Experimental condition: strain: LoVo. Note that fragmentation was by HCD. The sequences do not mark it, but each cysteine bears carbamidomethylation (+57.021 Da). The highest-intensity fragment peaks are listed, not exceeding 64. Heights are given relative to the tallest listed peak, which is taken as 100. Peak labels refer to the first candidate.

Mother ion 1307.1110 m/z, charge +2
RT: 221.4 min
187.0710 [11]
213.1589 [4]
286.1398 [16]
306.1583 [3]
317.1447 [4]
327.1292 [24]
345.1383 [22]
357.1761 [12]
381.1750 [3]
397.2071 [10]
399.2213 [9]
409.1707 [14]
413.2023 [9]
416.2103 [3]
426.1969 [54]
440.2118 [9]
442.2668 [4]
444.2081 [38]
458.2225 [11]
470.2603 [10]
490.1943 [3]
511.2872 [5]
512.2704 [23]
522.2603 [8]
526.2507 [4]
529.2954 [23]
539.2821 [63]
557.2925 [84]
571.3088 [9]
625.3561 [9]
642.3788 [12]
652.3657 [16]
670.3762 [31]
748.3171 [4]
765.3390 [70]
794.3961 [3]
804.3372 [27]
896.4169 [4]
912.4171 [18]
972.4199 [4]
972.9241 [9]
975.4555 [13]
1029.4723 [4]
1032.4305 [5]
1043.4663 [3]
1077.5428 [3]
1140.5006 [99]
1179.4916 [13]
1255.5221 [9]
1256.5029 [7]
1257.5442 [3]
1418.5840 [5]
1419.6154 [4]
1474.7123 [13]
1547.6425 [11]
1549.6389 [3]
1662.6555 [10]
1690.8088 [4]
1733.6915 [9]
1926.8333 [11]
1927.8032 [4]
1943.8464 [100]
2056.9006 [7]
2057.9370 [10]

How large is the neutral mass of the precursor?
The value is 2612.207 Da, the product of (m/z − 1.00728) and 2.

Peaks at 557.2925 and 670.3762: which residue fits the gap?
The gap is 113.0837, which matches leucine or isoleucine (L/I), residue mass 113.0841.

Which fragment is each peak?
{"765.3390": "y6", "912.4171": "y7", "1043.4663": "y8", "1140.5006": "y9", "1255.5221": "y10", "1418.5840": "y11", "1547.6425": "y12", "1662.6555": "y13", "1733.6915": "y14", "1943.8464": "y16", "972.4199": "y16^2", "2056.9006": "y17", "345.1383": "b4", "444.2081": "b5", "557.2925": "b6", "670.3762": "b7", "748.3171": "y6-NH3", "1926.8333": "y16-NH3", "327.1292": "b4-H2O", "426.1969": "b5-H2O", "539.2821": "b6-H2O", "652.3657": "b7-H2O", "317.1447": "a4", "416.2103": "a5", "529.2954": "a6", "642.3788": "a7", "187.0710": "internal-GE", "213.1589": "internal-VL", "286.1398": "internal-GEV", "357.1761": "internal-AGEV", "397.2071": "internal-PLAD", "399.2213": "internal-GEVL", "490.1943": "internal-PNDY", "526.2507": "internal-PLADE"}

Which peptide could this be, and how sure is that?
SAGEVLIPLADEYDPMFPNDYEK [very high]

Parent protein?
Splicing factor 45 (RBM17, Q96I25), residues 88 to 110.

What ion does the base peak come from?
m/z 1943.8464 corresponds to y16, i.e. the last 16 residues (PLADEYDPMFPNDYEK), charge 1+.

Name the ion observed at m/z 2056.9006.
The peak at m/z 2056.9006 is assigned to y17, which represents the last 17 residues (IPLADEYDPMFPNDYEK), charge 1+.